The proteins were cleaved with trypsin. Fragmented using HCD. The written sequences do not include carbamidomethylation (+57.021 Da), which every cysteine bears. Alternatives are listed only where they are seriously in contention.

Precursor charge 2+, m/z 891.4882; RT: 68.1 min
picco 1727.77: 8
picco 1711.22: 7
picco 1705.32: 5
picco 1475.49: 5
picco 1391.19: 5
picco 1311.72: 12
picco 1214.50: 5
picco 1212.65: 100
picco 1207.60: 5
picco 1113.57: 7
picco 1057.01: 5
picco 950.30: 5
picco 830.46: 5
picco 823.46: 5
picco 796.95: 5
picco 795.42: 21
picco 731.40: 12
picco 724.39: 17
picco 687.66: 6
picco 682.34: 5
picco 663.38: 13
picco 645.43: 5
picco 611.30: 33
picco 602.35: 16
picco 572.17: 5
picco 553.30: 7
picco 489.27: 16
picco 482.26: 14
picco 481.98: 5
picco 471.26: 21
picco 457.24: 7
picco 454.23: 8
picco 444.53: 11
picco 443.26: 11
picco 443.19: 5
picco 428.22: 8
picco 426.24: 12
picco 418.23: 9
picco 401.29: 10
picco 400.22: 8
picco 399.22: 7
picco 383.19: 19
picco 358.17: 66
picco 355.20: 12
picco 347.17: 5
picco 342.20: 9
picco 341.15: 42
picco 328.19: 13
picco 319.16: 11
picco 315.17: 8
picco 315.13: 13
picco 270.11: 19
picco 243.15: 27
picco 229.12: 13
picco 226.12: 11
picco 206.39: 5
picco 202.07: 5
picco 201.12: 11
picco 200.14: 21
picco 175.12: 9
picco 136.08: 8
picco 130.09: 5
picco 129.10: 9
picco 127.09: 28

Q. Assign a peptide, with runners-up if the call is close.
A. [Carbamyl]-AKDIVPGDIVEIAVGDK (prob. 0.95)

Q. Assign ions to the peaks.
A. y3 (319.16); y4 (418.23); y5 (489.27); y6 (602.35); y7 (731.40); y8 (830.46); y12 (1212.65); y13 (1311.72); b2 (243.15); b3 (358.17); b4 (471.26); y1-H2O (129.10); y1-NH3 (130.09); y4-H2O (400.22); b2-NH3 (226.12); b3-NH3 (341.15); b4-NH3 (454.23); b5-NH3 (553.30); a4 (443.26); int(DI-CO) (201.12); int(DI) (229.12); int(PGD) (270.11); int(DIV) (328.19); int(IVE) (342.20); int(PGDI) (383.19); int(PGDIV) (482.26); int(PGDIVE) (611.30)